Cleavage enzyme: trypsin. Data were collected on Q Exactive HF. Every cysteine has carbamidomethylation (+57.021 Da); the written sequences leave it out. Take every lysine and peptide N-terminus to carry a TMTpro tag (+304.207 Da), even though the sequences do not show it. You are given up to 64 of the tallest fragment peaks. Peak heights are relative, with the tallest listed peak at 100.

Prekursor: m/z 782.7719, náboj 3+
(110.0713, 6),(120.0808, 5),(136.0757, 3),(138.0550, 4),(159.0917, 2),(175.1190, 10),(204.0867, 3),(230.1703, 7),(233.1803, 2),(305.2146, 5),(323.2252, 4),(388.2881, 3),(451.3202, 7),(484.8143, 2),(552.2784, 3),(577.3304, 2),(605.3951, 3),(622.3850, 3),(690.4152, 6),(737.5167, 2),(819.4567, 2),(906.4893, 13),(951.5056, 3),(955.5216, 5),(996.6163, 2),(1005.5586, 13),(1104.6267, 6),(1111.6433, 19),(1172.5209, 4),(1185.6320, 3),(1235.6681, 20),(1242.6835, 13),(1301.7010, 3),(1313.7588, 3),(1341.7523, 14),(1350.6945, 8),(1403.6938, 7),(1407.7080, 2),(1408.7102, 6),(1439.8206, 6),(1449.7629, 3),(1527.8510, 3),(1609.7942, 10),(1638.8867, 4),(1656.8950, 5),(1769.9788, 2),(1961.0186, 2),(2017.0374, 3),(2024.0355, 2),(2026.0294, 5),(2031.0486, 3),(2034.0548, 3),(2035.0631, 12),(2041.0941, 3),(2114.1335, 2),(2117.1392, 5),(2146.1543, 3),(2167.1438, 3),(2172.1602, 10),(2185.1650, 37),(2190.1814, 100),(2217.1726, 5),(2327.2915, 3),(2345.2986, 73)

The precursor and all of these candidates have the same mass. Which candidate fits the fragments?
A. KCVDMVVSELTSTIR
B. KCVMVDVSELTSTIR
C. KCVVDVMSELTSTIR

(A)
For the b and y ions, the match counts are 19 for A, 16 for B and 14 for C.

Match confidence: 0.99
Ion assignments:
- 175.12: y1
- 305.21: whole tag
- 577.33: y5
- 690.42: y6
- 737.52: b1
- 819.46: y7
- 906.49: y8
- 996.62: b3
- 1005.56: y9
- 1104.63: y10
- 1111.64: b4
- 1235.67: y11
- 1242.68: b5
- 1313.76: a6
- 1341.75: b6
- 1350.69: y12
- 1449.76: y13
- 1527.85: b8
- 1609.79: y14
- 1638.89: b9-H2O
- 1656.90: b9
- 1769.98: b10
- 2041.09: b13-H2O